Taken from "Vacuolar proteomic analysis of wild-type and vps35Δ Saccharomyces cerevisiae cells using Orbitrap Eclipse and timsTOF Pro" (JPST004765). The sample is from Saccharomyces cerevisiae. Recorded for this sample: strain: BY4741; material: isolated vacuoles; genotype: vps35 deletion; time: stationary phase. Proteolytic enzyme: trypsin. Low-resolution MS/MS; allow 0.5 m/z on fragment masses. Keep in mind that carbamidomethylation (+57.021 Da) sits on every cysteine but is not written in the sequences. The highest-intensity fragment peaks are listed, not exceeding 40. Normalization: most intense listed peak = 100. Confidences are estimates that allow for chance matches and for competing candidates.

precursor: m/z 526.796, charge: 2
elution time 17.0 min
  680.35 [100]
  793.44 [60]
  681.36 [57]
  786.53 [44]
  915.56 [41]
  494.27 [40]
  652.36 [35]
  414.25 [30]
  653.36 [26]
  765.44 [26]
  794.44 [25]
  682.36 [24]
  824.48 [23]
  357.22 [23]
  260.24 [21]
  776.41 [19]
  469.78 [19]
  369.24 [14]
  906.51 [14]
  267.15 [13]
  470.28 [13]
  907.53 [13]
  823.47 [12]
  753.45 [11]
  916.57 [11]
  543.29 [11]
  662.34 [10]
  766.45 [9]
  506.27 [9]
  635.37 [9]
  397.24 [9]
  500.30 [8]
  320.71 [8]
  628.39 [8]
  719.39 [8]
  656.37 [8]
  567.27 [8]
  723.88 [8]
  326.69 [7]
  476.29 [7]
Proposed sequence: HELNWLIK
Probability: 99%
Alternative assignments: none
Mods: none
Calculated mass: 1051.5815 Da
Share of listed intensity explained: 60%
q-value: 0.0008
Species: Saccharomyces cerevisiae
Precursor neutral mass: 1051.577 Da
Order taken from the database: L3-N4
Peak identities:
y2: 260.24
y6: 786.53
y7: 915.56
b2: 267.15
b4: 494.27
b5: 680.35
b6: 793.44
b6^2: 397.24
b7: 906.51
y5-NH3: 656.37
b4-H2O: 476.29
b5-H2O: 662.34
b6-NH3: 776.41
a6: 765.44
b5+i: 681.36
b6+i: 794.44
y7+i: 916.57